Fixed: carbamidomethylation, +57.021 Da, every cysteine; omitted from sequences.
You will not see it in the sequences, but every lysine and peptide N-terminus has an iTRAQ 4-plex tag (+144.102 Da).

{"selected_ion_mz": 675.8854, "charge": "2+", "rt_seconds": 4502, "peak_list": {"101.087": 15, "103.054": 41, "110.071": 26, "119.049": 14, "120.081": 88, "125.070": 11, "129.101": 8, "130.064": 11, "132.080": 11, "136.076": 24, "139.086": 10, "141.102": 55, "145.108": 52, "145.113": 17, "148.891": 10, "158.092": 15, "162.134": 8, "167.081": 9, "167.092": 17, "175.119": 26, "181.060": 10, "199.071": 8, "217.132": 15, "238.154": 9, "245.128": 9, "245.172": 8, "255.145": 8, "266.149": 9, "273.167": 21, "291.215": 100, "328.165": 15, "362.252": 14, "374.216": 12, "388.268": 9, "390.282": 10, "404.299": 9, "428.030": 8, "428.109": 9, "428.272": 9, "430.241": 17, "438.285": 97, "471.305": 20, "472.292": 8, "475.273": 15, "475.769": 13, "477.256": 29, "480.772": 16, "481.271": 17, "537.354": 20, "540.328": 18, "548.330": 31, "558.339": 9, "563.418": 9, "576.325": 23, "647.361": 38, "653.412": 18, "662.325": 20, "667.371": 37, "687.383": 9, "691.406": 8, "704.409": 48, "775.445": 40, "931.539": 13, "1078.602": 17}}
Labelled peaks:
* 175.12 = y(1) +R
* 704.41 = y(6)
* 775.45 = y(7) +A
* 931.54 = y(9) +GV
* 1078.60 = y(10) +F
* 273.17 = b(1) +Q
* 477.26 = b(3) +FG
* 576.33 = b(4) +V
* 647.36 = b(5) +A
* 158.09 = y(1)-NH3
* 687.38 = y(6)-NH3
* 245.17 = a(1)
* 548.33 = a(4)
* 667.37 = precursor-NH3^2
* 120.08 = immonium F
* 145.11 = tag ion
Peptide: QFGVAPFTIAR [very strong]
Formula: C61[13C]3H99N16[15N]O15
Precursor error: -1.1 ppm
Explained intensity: 37%
Cleavages seen: 6 of 10
Species: Homo sapiens
Precursor neutral mass: 1349.756 Da
Residues the ladder does not order: P6-A10

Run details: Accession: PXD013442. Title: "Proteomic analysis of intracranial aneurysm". The sample derives from Homo sapiens. Sample conditions: material: brain vessel tissue; groups in itraq mix: control and three intracranial aneurysm subgroups (pooled). Peptides were generated by digestion with trypsin. Acquisition: HCD on LTQ Orbitrap.